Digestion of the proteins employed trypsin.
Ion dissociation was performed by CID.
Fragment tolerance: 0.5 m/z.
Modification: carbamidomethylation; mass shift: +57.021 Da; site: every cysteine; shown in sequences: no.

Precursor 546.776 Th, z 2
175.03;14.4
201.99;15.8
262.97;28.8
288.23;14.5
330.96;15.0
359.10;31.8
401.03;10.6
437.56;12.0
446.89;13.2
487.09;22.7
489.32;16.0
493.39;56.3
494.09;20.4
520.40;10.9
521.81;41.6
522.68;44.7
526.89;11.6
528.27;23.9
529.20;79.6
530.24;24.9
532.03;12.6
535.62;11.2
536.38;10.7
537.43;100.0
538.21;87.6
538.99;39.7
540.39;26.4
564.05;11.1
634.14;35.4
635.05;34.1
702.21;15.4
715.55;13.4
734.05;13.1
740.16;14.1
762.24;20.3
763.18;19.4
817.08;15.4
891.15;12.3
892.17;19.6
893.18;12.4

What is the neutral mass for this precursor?
That works out to 1091.537 Da: (m/z − 1.00728) × 2.

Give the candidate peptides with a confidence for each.
NSEQFQALR, probability 0.99

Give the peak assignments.
y1 (175.03); b2 (201.99); b3 (330.96); y3 (359.10); y4 (487.09); prec-H2O^2 (537.43); y5 (634.14); b6 (734.05); y6 (762.24)

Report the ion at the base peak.
m/z 537.43 corresponds to prec-H2O^2, i.e. the whole peptide after loss of water.

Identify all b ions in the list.
b2, b3 and b6.